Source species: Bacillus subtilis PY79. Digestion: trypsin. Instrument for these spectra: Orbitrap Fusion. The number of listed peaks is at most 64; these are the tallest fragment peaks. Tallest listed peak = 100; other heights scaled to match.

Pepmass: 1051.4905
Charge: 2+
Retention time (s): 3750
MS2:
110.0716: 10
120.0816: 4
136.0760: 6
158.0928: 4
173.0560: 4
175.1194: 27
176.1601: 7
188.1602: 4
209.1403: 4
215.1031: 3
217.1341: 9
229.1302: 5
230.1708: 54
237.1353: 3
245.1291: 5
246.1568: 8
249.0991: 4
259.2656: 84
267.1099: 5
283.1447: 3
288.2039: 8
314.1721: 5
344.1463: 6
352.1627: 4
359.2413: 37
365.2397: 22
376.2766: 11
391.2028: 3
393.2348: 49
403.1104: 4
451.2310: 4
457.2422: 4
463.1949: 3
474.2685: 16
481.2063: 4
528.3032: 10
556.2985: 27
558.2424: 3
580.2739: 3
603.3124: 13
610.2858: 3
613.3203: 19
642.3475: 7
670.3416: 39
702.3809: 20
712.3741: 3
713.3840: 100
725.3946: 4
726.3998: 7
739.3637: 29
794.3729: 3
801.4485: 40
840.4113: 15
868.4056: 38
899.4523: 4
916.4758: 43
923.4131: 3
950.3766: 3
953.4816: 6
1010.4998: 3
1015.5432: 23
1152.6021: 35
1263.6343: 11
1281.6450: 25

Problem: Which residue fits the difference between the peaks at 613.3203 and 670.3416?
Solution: Gap of 57.0213 observed, consistent with residue mass 57.0215 for glycine (G).

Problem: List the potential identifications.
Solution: [+229.1629]-YYGGC[+47.9847]EHVDVVEDIAR 90%

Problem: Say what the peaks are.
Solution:
ion	m/z
y1	175.1194
y2	246.1568
y3	359.2413
y4	474.2685
y5	603.3124
y6	702.3809
y7	801.4485
y8	916.4758
y9	1015.5432
y10	1152.6021
y11	1281.6450
b1	393.2348
b2	556.2985
b3	613.3203
b4	670.3416
b6	950.3766
y1-NH3	158.0928
y2-NH3	229.1302
y4-NH3	457.2422
y8-NH3	899.4523
y11-H2O	1263.6343
a1	365.2397
a2	528.3032
a4	642.3475
int HV-CO	209.1403
int VD	215.1031
int HV	237.1353
int EH-H2O	249.0991
int EH	267.1099
int VDV	314.1721
int VED	344.1463
int HVD	352.1627
int HVDV	451.2310
int EHVD	481.2063
imm H	110.0716
imm Y	136.0760
cleaved tag	230.1708